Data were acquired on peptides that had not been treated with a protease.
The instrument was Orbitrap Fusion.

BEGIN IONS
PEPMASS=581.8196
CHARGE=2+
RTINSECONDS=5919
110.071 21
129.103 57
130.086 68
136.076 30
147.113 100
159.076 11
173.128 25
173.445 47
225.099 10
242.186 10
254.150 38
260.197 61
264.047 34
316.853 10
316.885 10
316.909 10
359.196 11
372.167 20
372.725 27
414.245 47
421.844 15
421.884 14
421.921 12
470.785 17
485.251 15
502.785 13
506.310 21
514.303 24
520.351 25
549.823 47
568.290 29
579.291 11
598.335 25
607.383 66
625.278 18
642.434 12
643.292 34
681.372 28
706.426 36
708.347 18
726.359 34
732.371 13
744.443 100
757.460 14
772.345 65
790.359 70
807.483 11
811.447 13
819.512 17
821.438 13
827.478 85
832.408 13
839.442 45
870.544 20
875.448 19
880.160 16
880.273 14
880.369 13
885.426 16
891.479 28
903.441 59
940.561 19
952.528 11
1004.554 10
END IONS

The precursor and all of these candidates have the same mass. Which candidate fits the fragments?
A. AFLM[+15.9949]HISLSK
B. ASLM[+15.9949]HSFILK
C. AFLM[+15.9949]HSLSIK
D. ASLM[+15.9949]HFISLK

B. Per candidate, the matched b and y ions number 1 for A, 13 for B, 3 for C and 10 for D.

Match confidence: almost certain
Ions assigned: 147.113 y1, 744.443 y6, 827.478 y7-CH4SO, 790.359 b7, 130.086 y1-NH3, 607.383 y5, 772.345 b7-H2O, 260.197 y2, 903.441 b8, 129.103 y1-H2O, 549.823 precursor-CH4SO²⁺, 839.442 b8-CH4SO, 254.150 b3-H2O, 726.359 b7-CH4SO, 643.292 b6, 891.479 y7, 372.725 y6²⁺, 520.351 y4, 110.071 imm H, 372.167 int HSF, 875.448 a8, 940.561 y8-CH4SO, 625.278 b6-H2O, 470.785 y8-CH4SO²⁺, 885.426 b8-H2O, 485.251 int HSFI, 502.785 y8²⁺, 159.076 b2, 579.291 b6-CH4SO, 952.528 b9-CH4SO, 225.099 int HS, 242.186 y2-H2O, 1004.554 y8